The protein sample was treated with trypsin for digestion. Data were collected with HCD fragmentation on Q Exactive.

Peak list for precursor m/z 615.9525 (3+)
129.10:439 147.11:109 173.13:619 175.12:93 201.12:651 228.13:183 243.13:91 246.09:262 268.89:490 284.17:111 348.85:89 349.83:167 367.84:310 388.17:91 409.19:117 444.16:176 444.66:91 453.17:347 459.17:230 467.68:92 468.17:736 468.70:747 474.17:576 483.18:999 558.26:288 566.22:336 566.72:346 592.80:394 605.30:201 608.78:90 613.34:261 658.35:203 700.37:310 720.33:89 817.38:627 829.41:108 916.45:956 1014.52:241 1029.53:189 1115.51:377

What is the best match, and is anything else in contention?
AAMNLETPSNPDSAYHK, almost certain

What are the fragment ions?
m/z 129.10: y1-H2O
m/z 147.11: y1
m/z 284.17: y2
m/z 388.17: b4
m/z 409.19: y7(2+)
m/z 558.26: y10(2+)
m/z 605.30: y5
m/z 608.78: y11(2+)
m/z 720.33: y6
m/z 817.38: y7
m/z 1115.51: y10
Apparently also in the isolation window: SLISESPQNVR, charge 2, m/z 615.33; its peaks: y1 175.12, b2 201.12, y5 613.34, y6 700.37, y7 829.41, y8 916.45, y9 1029.53